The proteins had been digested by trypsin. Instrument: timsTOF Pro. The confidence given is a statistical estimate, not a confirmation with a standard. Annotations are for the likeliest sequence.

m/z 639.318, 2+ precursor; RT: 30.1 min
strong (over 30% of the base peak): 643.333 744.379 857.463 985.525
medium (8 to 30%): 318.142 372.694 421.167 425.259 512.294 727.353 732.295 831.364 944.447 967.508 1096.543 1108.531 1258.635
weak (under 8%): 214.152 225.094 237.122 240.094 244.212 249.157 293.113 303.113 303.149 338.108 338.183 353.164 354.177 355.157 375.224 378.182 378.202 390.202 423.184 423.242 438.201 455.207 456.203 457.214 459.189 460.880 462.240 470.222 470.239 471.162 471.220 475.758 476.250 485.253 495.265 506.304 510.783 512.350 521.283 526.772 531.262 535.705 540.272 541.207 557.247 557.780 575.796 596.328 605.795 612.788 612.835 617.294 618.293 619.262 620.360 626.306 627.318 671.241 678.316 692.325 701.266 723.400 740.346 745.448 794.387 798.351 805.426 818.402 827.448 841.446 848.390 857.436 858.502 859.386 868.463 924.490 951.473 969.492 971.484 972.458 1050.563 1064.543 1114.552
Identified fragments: y3 +HLR (425.259), y4 +S (512.294), y5 +M (643.333), y6 +T (744.379), y6^2 (372.694), y7 +L (857.463), y8 +Q (985.525), y9 +E (1114.552), y9^2 (557.780), b2 +YE (293.113), b3 +Q (421.167), y4-17 (495.265), y5-17 (626.306), y6-17 (727.353), y8-18 (967.508), y9-18 (1096.543), b5-18 (617.294), int SHL (338.183)
Hits:
1) YEQLTMSHLR, probability 0.99
Formula: C55H88N16O17S; Theoretical neutral mass: 1276.6234 Da; Intensity explained: 56%; Bond coverage: 7 of 9; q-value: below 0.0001; Precursor neutral mass: 1276.621 Da